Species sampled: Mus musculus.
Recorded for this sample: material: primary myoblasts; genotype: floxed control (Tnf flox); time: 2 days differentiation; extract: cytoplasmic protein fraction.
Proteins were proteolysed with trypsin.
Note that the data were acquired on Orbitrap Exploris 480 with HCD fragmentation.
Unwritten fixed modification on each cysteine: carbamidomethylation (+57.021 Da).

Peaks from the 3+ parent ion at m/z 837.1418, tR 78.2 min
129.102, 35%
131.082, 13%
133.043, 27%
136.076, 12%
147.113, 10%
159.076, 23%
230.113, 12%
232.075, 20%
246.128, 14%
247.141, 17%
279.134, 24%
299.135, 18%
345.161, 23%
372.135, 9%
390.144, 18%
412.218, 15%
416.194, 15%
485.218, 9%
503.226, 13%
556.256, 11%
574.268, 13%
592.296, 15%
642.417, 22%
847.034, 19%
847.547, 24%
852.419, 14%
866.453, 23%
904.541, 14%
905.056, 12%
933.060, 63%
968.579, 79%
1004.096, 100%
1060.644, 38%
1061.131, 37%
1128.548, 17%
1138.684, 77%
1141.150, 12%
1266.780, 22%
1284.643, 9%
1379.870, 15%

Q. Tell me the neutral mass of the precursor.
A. Computed: 2508.404 Da. Method: (m/z − 1.00728) × 3.

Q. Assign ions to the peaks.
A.
- y1-H2O, 129.102
- a2, 131.082
- Imm-C(cam), 133.043
- y1, 147.113
- b2, 159.076
- b3, 230.113
- internal-AC, 232.075
- internal-ACL, 345.161
- b4-H2O, 372.135
- b4, 390.144
- internal-AACL, 416.194
- b5-H2O, 485.218
- b5, 503.226
- b6-H2O, 556.256
- b6, 574.268
- y6, 642.417
- y16 2+, 847.034
- y17 2+, 904.541
- y18 2+, 933.060
- y19 2+, 968.579
- y20 2+, 1004.096
- y21 2+, 1060.644
- y11, 1138.684
- y12, 1266.780
- y13, 1379.870

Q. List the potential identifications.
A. SAACLAAGN(deam)TLVLKPAQVTPLTALK (98%)

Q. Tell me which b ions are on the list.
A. b2, b3, b4, b5 and b6.